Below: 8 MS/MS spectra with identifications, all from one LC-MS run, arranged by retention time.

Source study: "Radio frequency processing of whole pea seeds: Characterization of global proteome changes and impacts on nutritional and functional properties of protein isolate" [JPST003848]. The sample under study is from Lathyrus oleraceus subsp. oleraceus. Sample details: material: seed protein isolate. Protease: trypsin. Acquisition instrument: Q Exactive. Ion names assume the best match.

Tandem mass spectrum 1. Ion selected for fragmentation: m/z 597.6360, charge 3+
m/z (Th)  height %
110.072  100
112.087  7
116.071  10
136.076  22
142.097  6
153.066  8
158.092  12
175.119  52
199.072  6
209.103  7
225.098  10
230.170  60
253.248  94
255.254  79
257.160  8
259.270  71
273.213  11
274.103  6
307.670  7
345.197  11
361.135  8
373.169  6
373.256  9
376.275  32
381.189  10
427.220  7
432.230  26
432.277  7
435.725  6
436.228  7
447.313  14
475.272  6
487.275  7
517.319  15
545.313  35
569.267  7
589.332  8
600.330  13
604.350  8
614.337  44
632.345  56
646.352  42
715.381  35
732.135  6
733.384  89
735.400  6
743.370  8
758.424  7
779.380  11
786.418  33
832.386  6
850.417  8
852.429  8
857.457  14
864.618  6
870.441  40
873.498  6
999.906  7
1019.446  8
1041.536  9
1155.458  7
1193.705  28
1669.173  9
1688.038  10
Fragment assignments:
y1 175.12
y3 373.26
y5 589.33
y6 646.35
y7 733.38
y8 870.44
y8(2+) 435.73
b1 345.20
b2 432.23
b3 545.31
b4 632.35
b5 779.38
b6 850.42
y1-17 158.09
y2-17 257.16
y8-18 852.43
b4-18 614.34
b5-64 715.38
b6-64 786.42
b7-64 857.46
a3 517.32
a4 604.35
int(AH) 209.10
int(HS) 225.10
int(GSE) 274.10
int(SGSE) 361.14
int(GSEV) 373.17
imm(H) 110.07
imm(R-17) 112.09
cleaved tag 230.17
Best match: (tmt)-DSLSM(ox)AAHSGSEVVR, near certain
Modified residues: a TMT 6/10/11-plex tag on the N-terminus and oxidation on M5; Chemical formula: C70[13C]4H124N21[15N]O27S; Calculated mass: 1789.8832 Da; Intensity explained: 59%; Protein's organism: Pisum sativum

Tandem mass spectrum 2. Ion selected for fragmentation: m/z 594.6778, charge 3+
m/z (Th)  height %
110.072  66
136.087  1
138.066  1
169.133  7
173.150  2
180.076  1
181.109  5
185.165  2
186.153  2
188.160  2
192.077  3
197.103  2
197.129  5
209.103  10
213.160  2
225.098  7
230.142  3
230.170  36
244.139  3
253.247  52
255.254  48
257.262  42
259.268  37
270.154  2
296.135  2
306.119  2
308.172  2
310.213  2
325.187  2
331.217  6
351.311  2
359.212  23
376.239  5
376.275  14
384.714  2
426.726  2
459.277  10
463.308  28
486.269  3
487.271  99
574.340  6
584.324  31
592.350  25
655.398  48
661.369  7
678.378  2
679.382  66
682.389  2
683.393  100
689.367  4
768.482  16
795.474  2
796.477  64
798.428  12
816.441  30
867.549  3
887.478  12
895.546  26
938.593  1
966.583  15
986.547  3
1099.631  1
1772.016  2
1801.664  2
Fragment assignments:
y1 376.28
y2 463.31
y3 592.35
y4 679.38
y5 816.44
y6 887.48
y7 986.55
y8 1099.63
b1 359.21
b2 487.27
b3 584.32
b4 683.39
b5 796.48
b6 895.55
b7 966.58
y3-18 574.34
y4-18 661.37
y5-18 798.43
a1 331.22
a2 459.28
a4 655.40
a5 768.48
a6 867.55
a7 938.59
int(PV-28) 169.13
int(AH-28) 181.11
int(VI-28) 185.17
int(HS-28) 197.10
int(PV) 197.13
int(AH) 209.10
int(VI) 213.16
int(HS) 225.10
int(AHS) 296.14
int(VAH) 308.17
int(PVI) 310.21
int(QPV) 325.19
imm(H) 110.07
cleaved tag 230.17
Best match: (tmt)-EQPVIVAHSESK(tmt), near certain
Modified residues: a TMT 6/10/11-plex tag on the N-terminus and a TMT 6/10/11-plex tag on K12; Chemical formula: C73[13C]8H134N18[15N]2O24; Calculated mass: 1781.0089 Da; Intensity explained: 78%; Protein's organism: Pisum sativum

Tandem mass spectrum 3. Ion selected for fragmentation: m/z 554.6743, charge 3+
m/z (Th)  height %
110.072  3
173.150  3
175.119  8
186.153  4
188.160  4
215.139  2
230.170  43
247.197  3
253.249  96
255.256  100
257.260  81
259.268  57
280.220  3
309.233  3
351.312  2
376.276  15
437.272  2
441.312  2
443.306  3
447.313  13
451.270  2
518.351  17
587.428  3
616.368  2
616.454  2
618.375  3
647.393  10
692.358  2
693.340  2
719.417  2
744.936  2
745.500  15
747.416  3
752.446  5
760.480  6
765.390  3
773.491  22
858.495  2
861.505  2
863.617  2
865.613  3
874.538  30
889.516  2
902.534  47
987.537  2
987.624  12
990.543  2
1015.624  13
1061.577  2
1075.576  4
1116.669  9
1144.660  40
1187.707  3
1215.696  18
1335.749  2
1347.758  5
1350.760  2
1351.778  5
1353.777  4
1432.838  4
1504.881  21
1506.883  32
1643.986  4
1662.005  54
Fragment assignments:
y1 376.28
y2 447.31
y3 518.35
y4 647.39
y5 760.48
y6 889.52
y8 1075.58
b1 587.43
b3 773.49
b4 902.53
b5 1015.62
b6 1144.66
b7 1215.70
a2 616.45
a3 745.50
a4 874.54
a5 987.62
a6 1116.67
a7 1187.71
p 1662.01
cleaved tag 230.17
Best match: (tmt)-K(tmt)GEELEAAK(tmt), near certain
Modified residues: a TMT 6/10/11-plex tag on the N-terminus, a TMT 6/10/11-plex tag on K1 and a TMT 6/10/11-plex tag on K9; Chemical formula: C65[13C]12H131N14[15N]3O22; Calculated mass: 1660.9968 Da; Intensity explained: 43%

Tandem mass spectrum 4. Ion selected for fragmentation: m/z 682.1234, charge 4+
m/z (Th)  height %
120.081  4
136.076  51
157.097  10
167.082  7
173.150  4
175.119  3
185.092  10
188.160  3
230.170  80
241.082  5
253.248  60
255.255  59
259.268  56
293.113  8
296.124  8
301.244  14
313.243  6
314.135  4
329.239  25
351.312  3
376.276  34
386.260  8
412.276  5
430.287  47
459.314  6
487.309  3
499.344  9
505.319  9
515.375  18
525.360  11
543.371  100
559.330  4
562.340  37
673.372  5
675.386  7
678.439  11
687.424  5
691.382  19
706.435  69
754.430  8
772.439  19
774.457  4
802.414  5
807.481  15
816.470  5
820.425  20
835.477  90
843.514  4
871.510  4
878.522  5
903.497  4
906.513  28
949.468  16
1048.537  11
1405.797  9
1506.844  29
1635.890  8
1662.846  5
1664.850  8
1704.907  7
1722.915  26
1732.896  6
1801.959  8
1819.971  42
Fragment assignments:
y1 376.28
y2 505.32
y3 562.34
y4 691.38
y5 820.43
y6 949.47
y7 1048.54
y8 1405.80
y9 1506.84
y10 1635.89
y11 1722.92
y12 1819.97
b1 329.24
b2 430.29
b3 543.37
b4 706.44
b5 835.48
b6 906.51
y2-18 487.31
y4-18 673.37
y5-18 802.41
y11-18 1704.91
y12-18 1801.96
b2-18 412.28
b3-18 525.36
a1 301.24
a3 515.38
a4 678.44
a5 807.48
a6 878.52
int(PS-28) 157.10
int(PS-18) 167.08
int(PS) 185.09
int(YE) 293.11
int(PSE-18) 296.12
int(PSE) 314.14
int(TK(tmt)) 459.31
int(SETK(tmt)) 675.39
int(ETK(tmt)V) 687.42
int(PSETK(tmt)) 772.44
int(PSETK(tmt)V) 871.51
imm(Y) 136.08
cleaved tag 230.17
Best match: (tmt)-VTLYEAPSETK(tmt)VEEEGEK(tmt), near certain
Modified residues: a TMT 6/10/11-plex tag on the N-terminus, a TMT 6/10/11-plex tag on K11 and a TMT 6/10/11-plex tag on K18; Chemical formula: C112[13C]12H200N23[15N]3O41; Calculated mass: 2724.4678 Da; Intensity explained: 78%

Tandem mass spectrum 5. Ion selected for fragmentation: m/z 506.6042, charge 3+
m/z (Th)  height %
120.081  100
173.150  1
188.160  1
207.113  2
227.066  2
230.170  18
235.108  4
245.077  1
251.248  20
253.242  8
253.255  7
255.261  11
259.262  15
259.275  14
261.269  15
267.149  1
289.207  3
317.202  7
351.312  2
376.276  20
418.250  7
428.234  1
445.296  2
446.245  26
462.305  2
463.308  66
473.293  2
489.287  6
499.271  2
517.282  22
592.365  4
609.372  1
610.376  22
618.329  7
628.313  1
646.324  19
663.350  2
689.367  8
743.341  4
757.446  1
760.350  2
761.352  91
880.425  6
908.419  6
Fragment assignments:
y1 376.28
y2 463.31
y3 610.38
y4 757.45
b1 317.20
b2 446.25
b3 517.28
b4 646.32
b5 761.35
b6 908.42
y2-18 445.30
y3-18 592.37
b2-18 428.23
b3-18 499.27
b4-18 628.31
b5-18 743.34
a1 289.21
a2 418.25
a3 489.29
a4 618.33
a6 880.43
int(FS-28) 207.11
int(ED-18) 227.07
int(FS) 235.11
int(ED) 245.08
imm(F) 120.08
cleaved tag 230.17
Best match: (tmt)-SEAEDFFSK(tmt), near certain
Modified residues: a TMT 6/10/11-plex tag on the N-terminus and a TMT 6/10/11-plex tag on K9; Chemical formula: C63[13C]8H106N12[15N]2O22; Calculated mass: 1516.7815 Da; Intensity explained: 80%

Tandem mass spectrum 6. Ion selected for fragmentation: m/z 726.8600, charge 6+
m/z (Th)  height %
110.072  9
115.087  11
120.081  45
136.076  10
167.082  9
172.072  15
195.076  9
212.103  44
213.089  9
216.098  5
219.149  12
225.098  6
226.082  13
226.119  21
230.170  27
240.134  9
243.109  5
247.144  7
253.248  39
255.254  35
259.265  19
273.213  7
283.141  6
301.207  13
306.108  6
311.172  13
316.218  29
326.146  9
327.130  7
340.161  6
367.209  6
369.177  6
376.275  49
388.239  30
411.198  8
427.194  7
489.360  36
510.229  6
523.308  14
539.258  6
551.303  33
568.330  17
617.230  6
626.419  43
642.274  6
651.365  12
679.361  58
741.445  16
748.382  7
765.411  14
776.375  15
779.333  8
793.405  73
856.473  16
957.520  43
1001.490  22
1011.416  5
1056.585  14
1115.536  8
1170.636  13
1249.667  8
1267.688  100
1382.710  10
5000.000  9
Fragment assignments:
y1 376.28
y2 489.36
y3 626.42
y4 741.45
y5 856.47
y6 957.52
y7 1056.59
y8 1170.64
y9 1267.69
y10 1382.71
b1 301.21
b2 388.24
b3 551.30
b4 679.36
b5 793.41
y9-18 1249.67
b5-17 776.38
b7-17 1001.49
b9-17 1115.54
a1 273.21
a3 523.31
a4 651.37
a5 765.41
int(GN) 172.07
int(NP) 212.10
int(DP) 213.09
int(NT) 216.10
int(FV-28) 219.15
int(PQ) 226.12
int(QN) 243.11
int(FV) 247.14
int(PQG) 283.14
int(PNV) 311.17
int(PNN) 326.15
int(NDP) 327.13
int(QNP) 340.16
int(PQGGA) 411.20
int(PNNT) 427.19
int(PQGGAQ) 539.26
int(PNVTDD) 642.27
imm(H) 110.07
imm(F) 120.08
imm(Y) 136.08
cleaved tag 230.17
Best match: (tmt)-ASYQNPQGGAQNENDPNNTTIFVGNLDPNVTDDHLK(tmt), very likely
Modified residues: a TMT 6/10/11-plex tag on the N-terminus and a TMT 6/10/11-plex tag on K36; Chemical formula: C180[13C]8H289N51[15N]2O66; Calculated mass: 4355.1096 Da; Intensity explained: 78%; Protein's organism: Pisum sativum

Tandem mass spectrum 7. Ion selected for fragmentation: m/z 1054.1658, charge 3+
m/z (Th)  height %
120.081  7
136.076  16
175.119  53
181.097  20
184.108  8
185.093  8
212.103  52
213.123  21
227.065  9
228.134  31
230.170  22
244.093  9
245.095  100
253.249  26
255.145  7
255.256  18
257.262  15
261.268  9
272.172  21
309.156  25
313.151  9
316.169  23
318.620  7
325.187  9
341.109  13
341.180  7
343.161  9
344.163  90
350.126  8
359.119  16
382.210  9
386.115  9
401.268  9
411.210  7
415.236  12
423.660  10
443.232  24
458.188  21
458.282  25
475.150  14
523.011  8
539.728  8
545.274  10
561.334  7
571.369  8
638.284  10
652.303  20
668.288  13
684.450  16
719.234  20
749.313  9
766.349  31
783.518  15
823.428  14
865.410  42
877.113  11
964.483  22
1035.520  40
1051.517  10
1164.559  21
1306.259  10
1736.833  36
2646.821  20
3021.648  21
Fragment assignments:
y1 175.12
y6 652.30
y7 766.35
y8 865.41
y9 964.48
y10 1035.52
y11 1164.56
y16 1736.83
b2 213.12
b3 341.18
b6 668.29
y7-17 749.31
int(PPN) 309.16
int(PNT) 313.15
int(PNL) 325.19
int(VQD) 343.16
int(PM(ox)V) 344.16
int(QDD) 359.12
int(PM(ox)VV) 443.23
int(VQDD) 458.19
int(DDPM(ox)) 475.15
imm(F) 120.08
imm(Y) 136.08
Best match: (ac)-AVQDDPM(ox)VVPNLSPPNTYEAVVNGGTFDR, very likely
Modified residues: acetylation on the N-terminus and oxidation on M7; Chemical formula: C137H210N36O48S; Calculated mass: 3159.4819 Da; Intensity explained: 45%; Protein's organism: Pisum sativum

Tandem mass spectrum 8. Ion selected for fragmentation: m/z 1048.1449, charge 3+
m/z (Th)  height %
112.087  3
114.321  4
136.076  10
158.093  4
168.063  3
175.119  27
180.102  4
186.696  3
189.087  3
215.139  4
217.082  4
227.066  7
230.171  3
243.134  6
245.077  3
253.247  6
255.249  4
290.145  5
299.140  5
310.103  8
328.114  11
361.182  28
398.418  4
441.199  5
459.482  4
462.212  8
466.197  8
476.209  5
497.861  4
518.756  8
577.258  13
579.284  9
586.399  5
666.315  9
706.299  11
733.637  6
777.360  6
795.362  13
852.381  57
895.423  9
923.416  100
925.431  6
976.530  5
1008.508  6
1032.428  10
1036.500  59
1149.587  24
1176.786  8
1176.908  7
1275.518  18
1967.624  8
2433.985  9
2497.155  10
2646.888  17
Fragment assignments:
y1 175.12
y2 290.15
y3 361.18
y4 476.21
y5 577.26
y6 706.30
y8 1032.43
y11 1275.52
b2 466.20
b3 579.28
b4 666.32
b5 795.36
b6 852.38
b7 923.42
b8 1036.50
b9 1149.59
y1-17 158.09
a7 895.42
a8 1008.51
int(SE-28) 189.09
int(TL) 215.14
int(SE) 217.08
int(ED-18) 227.07
int(IE) 243.13
int(ED) 245.08
imm(R-17) 112.09
imm(Y) 136.08
cleaved tag 230.17
Best match: [+229.1629]-SC[+45.9877]ISEGAIIEDTLLM[+15.9949]GADYYETDADR, very likely